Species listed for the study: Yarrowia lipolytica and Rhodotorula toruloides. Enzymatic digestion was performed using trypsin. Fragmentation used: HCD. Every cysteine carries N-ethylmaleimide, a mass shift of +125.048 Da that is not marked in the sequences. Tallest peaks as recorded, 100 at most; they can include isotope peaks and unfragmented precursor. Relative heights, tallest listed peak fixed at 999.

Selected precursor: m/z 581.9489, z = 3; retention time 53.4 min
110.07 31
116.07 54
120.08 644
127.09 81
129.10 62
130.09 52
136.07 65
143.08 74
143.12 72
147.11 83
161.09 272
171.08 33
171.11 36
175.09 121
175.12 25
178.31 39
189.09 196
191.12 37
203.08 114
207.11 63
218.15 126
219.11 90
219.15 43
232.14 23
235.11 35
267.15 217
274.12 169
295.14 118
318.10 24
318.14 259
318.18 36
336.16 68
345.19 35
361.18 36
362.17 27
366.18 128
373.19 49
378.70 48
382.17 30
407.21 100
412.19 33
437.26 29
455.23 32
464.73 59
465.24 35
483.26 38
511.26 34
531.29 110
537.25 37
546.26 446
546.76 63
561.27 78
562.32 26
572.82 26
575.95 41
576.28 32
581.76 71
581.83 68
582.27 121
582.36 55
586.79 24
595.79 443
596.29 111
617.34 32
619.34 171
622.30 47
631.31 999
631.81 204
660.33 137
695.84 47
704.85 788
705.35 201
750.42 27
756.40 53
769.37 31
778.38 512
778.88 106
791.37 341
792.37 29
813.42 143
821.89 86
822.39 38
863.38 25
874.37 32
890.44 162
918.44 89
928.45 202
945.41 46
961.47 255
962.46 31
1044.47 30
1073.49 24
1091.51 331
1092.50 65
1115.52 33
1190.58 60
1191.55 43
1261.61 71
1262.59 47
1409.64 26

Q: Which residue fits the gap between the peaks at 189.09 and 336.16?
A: Observed difference: 147.07. Matching residue: phenylalanine (F). Residue mass: 147.07.

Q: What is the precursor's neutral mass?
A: 1742.825 Da, from (m/z − 1.00728) × 3.

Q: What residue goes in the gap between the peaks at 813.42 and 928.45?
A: The gap comes to 115.03. The residue that fits is aspartate (D), residue mass 115.03.

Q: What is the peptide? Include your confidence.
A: TSFFAVYDGHGGSTVAK [high, 99%]

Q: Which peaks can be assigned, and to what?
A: immonium H (110.07) | immonium F (120.08) | y1-H2O (129.10) | y1-NH3 (130.09) | immonium Y (136.07) | int(AV-CO) (143.12) | y1 (147.11) | a2 (161.09) | b2-H2O (171.08) | int(AV) (171.11) | b2 (189.09) | int(FA-CO) (191.12) | int(SF-CO) (207.11) | y2 (218.15) | int(FA) (219.11) | int(SF) (235.11) | int(FF-CO) (267.15) | int(FF) (295.14) | b3-H2O (318.14) | int(FAV) (318.18) | b3 (336.16) | int(FFA) (366.18) | y8++ (378.70) | int(SFF) (382.17) | y9++ (407.21) | y10++ (464.73) | y11-H2O++ (537.25) | y11++ (546.26) | y11++ M+1 (546.76) | y6 (562.32) | p-H2O+++ (575.95) | p-H2O+++ M+1 (576.28) | y12-H2O++ (586.79) | y12++ (595.79) | y12++ M+1 (596.29) | y7 (619.34) | y13-H2O++ (622.30) | y13++ (631.31) | y13++ M+1 (631.81) | y14-H2O++ (695.84) | y14++ (704.85) | y14++ M+1 (705.35) | y8 (756.40) | y15-H2O++ (769.37) | y15++ (778.38) | y15++ M+1 (778.88) | y9 (813.42) | y16++ (821.89) | y16++ M+1 (822.39) | y10 (928.45) | y11-H2O (1073.49) | y11 (1091.51) | y11 M+1 (1092.50) | y12 (1190.58) | y13 (1261.61)

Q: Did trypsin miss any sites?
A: None were missed.

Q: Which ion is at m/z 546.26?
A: m/z 546.26 = y11++; the last 11 residues (YDGHGGSTVAK), charge 2+.

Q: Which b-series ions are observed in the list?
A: b2 and b3.